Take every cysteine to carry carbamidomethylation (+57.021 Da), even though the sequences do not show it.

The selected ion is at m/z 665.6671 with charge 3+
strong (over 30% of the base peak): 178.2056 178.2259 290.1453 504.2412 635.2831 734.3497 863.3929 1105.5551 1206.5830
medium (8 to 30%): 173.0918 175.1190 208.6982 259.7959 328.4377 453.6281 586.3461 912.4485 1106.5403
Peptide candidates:
- ATIGADFLTK[GG]EVMVDDR - near certain
Mods: a diglycine remnant of ubiquitin on K10
Explained intensity: 52%
Backbone bonds with an ion: 8 of 16
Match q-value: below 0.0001
From protein: Ras-related protein Rab-7a (RAB7A, P51149)
Location: 39-55
Taxon: Homo sapiens
Order not shown by the fragments: A1-T2, I3-L8, T9-K10, V14-D15
Labelled peaks:
b(2) 173.0918
y(1) 175.1190
y(2) 290.1453
y(4) 504.2412
y(5) 635.2831
y(6) 734.3497
y(7) 863.3929
y(9) 1206.5830

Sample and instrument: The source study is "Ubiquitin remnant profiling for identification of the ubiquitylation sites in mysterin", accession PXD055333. The biological material was derived from Homo sapiens. The sample: strain: HEK293T; material: cells; extract: K-ε-GG ubiquitin remnant peptide enrichment. The proteins were cleaved with trypsin. The measurements used Orbitrap Fusion Lumos as the mass spectrometer and HCD for fragmentation.